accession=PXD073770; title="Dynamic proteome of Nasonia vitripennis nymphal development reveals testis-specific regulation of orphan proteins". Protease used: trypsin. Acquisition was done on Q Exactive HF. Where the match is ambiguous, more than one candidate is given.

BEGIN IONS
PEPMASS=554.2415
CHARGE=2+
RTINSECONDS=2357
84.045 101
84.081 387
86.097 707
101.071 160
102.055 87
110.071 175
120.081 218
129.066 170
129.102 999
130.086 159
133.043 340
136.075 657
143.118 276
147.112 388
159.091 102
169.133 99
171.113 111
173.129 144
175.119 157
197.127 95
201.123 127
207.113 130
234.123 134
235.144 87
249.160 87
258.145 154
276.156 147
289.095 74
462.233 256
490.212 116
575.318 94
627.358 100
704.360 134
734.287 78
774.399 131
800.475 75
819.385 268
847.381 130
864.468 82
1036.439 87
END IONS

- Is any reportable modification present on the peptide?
  Yes. Present: carbamidomethylation on C3.

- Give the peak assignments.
  147.11: y1 +K; 276.16: y2 +E; 462.23: y3 +W; 575.32: y4 +I; 704.36: y5 +E; 819.39: y6 +D; 490.21: y7 2+ +C(cam); 1036.44: y8 +G; 129.07: b2 +AG; 289.10: b3 +C(cam); 129.10: y1-H2O; 130.09: y1-NH3; 258.15: y2-H2O; 101.07: a2; 84.05: imm. E-H2O; 84.08: imm. K-NH3; 86.10: imm. L/I; 102.06: imm. E; 133.04: imm. C(cam); 159.09: imm. W

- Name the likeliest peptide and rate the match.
  - AGC(cam)DEIWEK [99%]

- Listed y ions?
  y1, y2, y3, y4, y5, y6, y7 and y8.